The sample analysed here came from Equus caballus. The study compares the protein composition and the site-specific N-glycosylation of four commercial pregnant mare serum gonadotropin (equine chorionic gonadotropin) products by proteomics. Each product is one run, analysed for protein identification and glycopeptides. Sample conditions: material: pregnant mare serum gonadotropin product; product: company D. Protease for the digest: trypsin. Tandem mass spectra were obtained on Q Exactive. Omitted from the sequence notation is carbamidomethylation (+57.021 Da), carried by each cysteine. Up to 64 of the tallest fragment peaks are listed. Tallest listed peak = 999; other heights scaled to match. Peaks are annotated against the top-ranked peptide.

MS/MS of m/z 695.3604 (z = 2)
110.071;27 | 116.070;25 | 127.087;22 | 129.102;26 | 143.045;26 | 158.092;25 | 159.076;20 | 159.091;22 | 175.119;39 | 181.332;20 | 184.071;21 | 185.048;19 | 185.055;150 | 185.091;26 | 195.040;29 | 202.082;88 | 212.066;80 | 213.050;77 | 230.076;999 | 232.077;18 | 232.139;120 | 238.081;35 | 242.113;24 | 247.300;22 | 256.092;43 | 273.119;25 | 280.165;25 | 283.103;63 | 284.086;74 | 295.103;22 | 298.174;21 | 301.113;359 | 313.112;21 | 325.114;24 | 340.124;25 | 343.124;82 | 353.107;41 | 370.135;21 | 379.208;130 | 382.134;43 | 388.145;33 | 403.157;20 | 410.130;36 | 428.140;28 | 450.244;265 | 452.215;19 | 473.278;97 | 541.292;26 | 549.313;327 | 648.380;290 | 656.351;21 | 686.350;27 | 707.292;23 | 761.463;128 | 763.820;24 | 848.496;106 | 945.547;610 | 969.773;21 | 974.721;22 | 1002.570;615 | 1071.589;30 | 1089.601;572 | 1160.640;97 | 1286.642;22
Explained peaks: {"y1 +R": 175.119, "y2 +G": 232.139, "y3 +F": 379.208, "y4 +A": 450.244, "y5 +V": 549.313, "y6 +V": 648.380, "y7 +L": 761.463, "y8 +S": 848.496, "y9 +P": 945.547, "y9^2": 473.278, "y10 +G": 1002.570, "y11 +S": 1089.601, "y12 +A": 1160.640, "b2 +DN": 230.076, "b3 +A": 301.113, "b4 +S": 388.145, "y1-NH3": 158.092, "y11-H2O": 1071.589, "b2-H2O": 212.066, "b2-NH3": 213.050, "b3-H2O": 283.103, "b3-NH3": 284.086, "b4-H2O": 370.135, "b5-NH3": 428.140, "a2": 202.082, "a3": 273.119, "parent-H2O^2": 686.350, "int. AS": 159.076, "int. PS": 185.091, "int. SGP": 242.113, "int. PSL-H2O": 280.165, "int. PSL": 298.174}
First choice: DNASGPSLVVAFGR
Estimated probability: 0.99
Elemental formula: C60H96N18O20; Calculated monoisotopic mass: 1388.7048 Da; Intensity explained: 85%; Bond coverage: 12 of 13; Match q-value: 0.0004; Protein match: Lysosome-associated membrane glycoprotein 1 (LAMP1, A0A9L0TAL9); Position in protein: 103-116; Taxon: Equus caballus; Precursor neutral mass: 1388.706 Da